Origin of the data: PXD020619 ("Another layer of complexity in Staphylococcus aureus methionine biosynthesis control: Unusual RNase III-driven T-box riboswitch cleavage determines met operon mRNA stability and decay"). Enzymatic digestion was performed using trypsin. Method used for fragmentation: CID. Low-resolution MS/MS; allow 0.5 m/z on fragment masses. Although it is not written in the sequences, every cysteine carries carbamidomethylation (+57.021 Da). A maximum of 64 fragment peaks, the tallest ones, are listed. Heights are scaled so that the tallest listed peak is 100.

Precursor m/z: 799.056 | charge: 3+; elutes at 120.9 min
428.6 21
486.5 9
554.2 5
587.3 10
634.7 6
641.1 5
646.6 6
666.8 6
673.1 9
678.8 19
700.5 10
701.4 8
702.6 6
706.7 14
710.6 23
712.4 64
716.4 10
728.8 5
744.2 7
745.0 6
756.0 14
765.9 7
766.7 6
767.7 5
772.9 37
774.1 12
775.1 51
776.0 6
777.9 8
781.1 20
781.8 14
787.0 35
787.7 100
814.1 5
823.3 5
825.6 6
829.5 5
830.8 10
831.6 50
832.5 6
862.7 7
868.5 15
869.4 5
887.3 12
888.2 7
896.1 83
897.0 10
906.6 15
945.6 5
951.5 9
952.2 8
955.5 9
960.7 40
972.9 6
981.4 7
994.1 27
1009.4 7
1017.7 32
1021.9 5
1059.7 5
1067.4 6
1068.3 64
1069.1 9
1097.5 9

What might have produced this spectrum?
1. EMTNEEIEQAIK[Label:13C(6)15N(2)]DFGEATR[Label:13C(6)15N(4)]R[Label:13C(6)15N(4)] (confidence 0.99)

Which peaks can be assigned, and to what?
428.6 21 ?
486.5 9 y8++
554.2 5 ?
587.3 10 b5-H2O
634.7 6 ?
641.1 5 ?
646.6 6 y11++
666.8 6 ?
673.1 9 ?
678.8 19 y17+++
700.5 10 ?
701.4 8 ?
702.6 6 ?
706.7 14 ?
710.6 23 y12++
712.4 64 ?
716.4 10 ?
728.8 5 ?
744.2 7 ?
745.0 6 ?
756.0 14 ?
765.9 7 ?
766.7 6 ?
767.7 5 ?
772.9 37 ?
774.1 12 ?
775.1 51 y13++
776.0 6 ?
777.9 8 ?
781.1 20 ?
781.8 14 ?
787.0 35 ?
787.7 100 ?
814.1 5 ?
823.3 5 ?
825.6 6 ?
829.5 5 ?
830.8 10 ?
831.6 50 y14++
832.5 6 ?
862.7 7 ?
868.5 15 ?
869.4 5 ?
887.3 12 ?
888.2 7 ?
896.1 83 y15++
897.0 10 ?
906.6 15 ?
945.6 5 ?
951.5 9 y16-H2O++
952.2 8 ?
955.5 9 ?
960.7 40 y16++
972.9 6 ?
981.4 7 ?
994.1 27 ?
1009.4 7 ?
1017.7 32 y17++
1021.9 5 ?
1059.7 5 ?
1067.4 6 ?
1068.3 64 y18++
1069.1 9 ?
1097.5 9 ?